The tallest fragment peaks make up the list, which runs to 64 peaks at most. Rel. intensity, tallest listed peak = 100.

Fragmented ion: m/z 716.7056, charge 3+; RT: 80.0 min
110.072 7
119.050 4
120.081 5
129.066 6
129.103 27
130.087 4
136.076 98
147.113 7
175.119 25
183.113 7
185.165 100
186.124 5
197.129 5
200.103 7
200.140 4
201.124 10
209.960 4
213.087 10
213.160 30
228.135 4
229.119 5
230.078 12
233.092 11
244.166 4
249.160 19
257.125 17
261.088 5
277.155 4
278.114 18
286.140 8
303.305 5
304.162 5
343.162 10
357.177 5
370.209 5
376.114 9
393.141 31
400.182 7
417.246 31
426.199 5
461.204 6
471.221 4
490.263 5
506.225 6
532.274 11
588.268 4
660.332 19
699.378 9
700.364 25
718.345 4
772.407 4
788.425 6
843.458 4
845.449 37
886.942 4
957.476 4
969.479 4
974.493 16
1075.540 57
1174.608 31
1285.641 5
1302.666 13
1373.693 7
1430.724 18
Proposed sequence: VLYNDLGAQVTEGKQDLER (99%)
Modifications: none
Molecular formula: C92H150N26O33
Calculated monoisotopic mass: 2147.0859 Da
Explained intensity: 84%
Backbone bonds with an ion: 17 of 18
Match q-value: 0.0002
Measured neutral mass: 2147.095 Da
Residues the ladder does not order: V1-L2
Labelled peaks: a2 (185.165), immonium Y (136.076), y9 (1075.540), y7 (845.449), b11 (1174.608), y3 (417.246), int(YND) (393.141), b2 (213.160), b6-H2O (700.364), y1 (175.119), int(LY-CO) (249.160), y5 (660.332), int(YN) (278.114), y13 (1430.724), int(GAQ) (257.125), b9 (974.493), y11 (1302.666), int(ND) (230.078), y4 (532.274), int(NDL) (343.162), int(VT) (201.124), int(DLG) (286.140), y12 (1373.693), int(NDLG) (400.182), int(AQ) (200.103), int(VT-H2O) (183.113), int(GA) (129.066), int(LYND) (506.225), y6 (788.425), int(DL) (229.119), y2 (304.162), b12-H2O (1285.641), int(QDL) (357.177), b4 (490.263), int(LGAQ) (370.209), int(GK) (186.124), int(QV-CO) (200.140), y14++ (772.407), b5-NH3 (588.268), int(LY) (277.155), y16++ (886.942), b9-NH3 (957.476), int(QV) (228.135)

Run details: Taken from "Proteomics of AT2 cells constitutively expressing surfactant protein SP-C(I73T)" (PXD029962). Biological source: Mus musculus. Sample conditions: strain: C57BL/6J; material: isolated lung alveolar type 2 cells; genotype: wild type (WT/CreERT). Digested with trypsin. MS2 spectra: HCD, acquired on Q Exactive HF.